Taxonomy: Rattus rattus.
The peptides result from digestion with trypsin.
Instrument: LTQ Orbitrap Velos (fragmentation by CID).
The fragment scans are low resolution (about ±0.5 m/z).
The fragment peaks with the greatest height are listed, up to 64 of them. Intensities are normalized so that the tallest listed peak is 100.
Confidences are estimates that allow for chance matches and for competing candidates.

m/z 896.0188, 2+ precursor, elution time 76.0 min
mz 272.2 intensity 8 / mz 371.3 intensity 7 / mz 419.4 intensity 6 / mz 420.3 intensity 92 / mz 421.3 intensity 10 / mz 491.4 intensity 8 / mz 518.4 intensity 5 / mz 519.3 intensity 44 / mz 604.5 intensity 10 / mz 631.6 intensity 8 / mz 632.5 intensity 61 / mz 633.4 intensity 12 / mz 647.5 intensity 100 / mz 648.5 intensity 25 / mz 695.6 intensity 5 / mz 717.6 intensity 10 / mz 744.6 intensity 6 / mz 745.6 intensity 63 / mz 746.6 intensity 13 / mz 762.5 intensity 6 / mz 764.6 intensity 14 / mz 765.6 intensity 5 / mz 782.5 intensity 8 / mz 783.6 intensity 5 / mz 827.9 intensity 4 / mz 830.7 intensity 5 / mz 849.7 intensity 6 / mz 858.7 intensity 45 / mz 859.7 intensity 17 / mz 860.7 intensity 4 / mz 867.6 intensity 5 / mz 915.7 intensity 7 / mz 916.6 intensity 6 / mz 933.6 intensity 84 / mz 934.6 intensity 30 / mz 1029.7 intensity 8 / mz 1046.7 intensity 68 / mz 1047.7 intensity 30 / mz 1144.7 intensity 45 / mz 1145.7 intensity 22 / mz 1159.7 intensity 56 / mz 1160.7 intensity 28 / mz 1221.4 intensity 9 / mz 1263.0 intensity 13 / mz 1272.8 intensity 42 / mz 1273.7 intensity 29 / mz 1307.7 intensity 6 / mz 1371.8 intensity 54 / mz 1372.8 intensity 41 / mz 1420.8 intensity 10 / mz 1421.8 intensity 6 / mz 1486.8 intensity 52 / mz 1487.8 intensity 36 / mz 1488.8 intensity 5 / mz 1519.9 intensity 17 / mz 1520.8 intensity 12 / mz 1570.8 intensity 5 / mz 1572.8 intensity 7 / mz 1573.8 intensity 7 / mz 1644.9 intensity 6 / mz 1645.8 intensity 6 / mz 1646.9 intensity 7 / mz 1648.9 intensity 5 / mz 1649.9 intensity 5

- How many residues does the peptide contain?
  Length: 13 residues.

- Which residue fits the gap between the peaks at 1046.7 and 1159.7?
  The peaks are 113.0 apart, matching leucine or isoleucine (L/I) with residue mass 113.1.

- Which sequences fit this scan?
  [iTRAQ8plex]-DVLLLGNDYIVPR (high, 99%)

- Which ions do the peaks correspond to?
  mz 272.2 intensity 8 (y2) / mz 371.3 intensity 7 (y3) / mz 419.4 intensity 6 (n/a) / mz 420.3 intensity 92 (b1) / mz 421.3 intensity 10 (b1 iso1) / mz 491.4 intensity 8 (a2) / mz 518.4 intensity 5 (n/a) / mz 519.3 intensity 44 (b2) / mz 604.5 intensity 10 (a3) / mz 631.6 intensity 8 (n/a) / mz 632.5 intensity 61 (b3) / mz 633.4 intensity 12 (b3 iso1) / mz 647.5 intensity 100 (y5) / mz 648.5 intensity 25 (y5 iso1) / mz 695.6 intensity 5 (n/a) / mz 717.6 intensity 10 (a4) / mz 744.6 intensity 6 (y6-H2O) / mz 745.6 intensity 63 (b4) / mz 746.6 intensity 13 (b4 iso1) / mz 762.5 intensity 6 (y6) / mz 764.6 intensity 14 (n/a) / mz 765.6 intensity 5 (n/a) / mz 782.5 intensity 8 (n/a) / mz 783.6 intensity 5 (n/a) / mz 827.9 intensity 4 (n/a) / mz 830.7 intensity 5 (a5) / mz 849.7 intensity 6 (n/a) / mz 858.7 intensity 45 (b5) / mz 859.7 intensity 17 (b5 iso1) / mz 860.7 intensity 4 (n/a) / mz 867.6 intensity 5 (n/a) / mz 915.7 intensity 7 (b6) / mz 916.6 intensity 6 (n/a) / mz 933.6 intensity 84 (y8) / mz 934.6 intensity 30 (y8 iso1) / mz 1029.7 intensity 8 (b7) / mz 1046.7 intensity 68 (y9) / mz 1047.7 intensity 30 (y9 iso1) / mz 1144.7 intensity 45 (b8) / mz 1145.7 intensity 22 (b8 iso1) / mz 1159.7 intensity 56 (y10) / mz 1160.7 intensity 28 (y10 iso1) / mz 1221.4 intensity 9 (n/a) / mz 1263.0 intensity 13 (n/a) / mz 1272.8 intensity 42 (y11) / mz 1273.7 intensity 29 (y11 iso1) / mz 1307.7 intensity 6 (b9) / mz 1371.8 intensity 54 (y12) / mz 1372.8 intensity 41 (y12 iso1) / mz 1420.8 intensity 10 (b10) / mz 1421.8 intensity 6 (b10 iso1) / mz 1486.8 intensity 52 (n/a) / mz 1487.8 intensity 36 (n/a) / mz 1488.8 intensity 5 (n/a) / mz 1519.9 intensity 17 (b11) / mz 1520.8 intensity 12 (b11 iso1) / mz 1570.8 intensity 5 (n/a) / mz 1572.8 intensity 7 (n/a) / mz 1573.8 intensity 7 (n/a) / mz 1644.9 intensity 6 (n/a) / mz 1645.8 intensity 6 (n/a) / mz 1646.9 intensity 7 (n/a) / mz 1648.9 intensity 5 (n/a) / mz 1649.9 intensity 5 (n/a)

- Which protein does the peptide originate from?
  Hepatocyte nuclear factor 4-alpha (Hnf4a, P22449, Rattus norvegicus), residues 241 to 253 (shared; other genes: 1).

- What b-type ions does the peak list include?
  b1, b2, b3, b4, b5, b6, b7, b8, b9, b10 and b11.

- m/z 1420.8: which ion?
  At m/z 1420.8 the ion is b10, which denotes the first 10 residues (DVLLLGNDYI), charge 1+.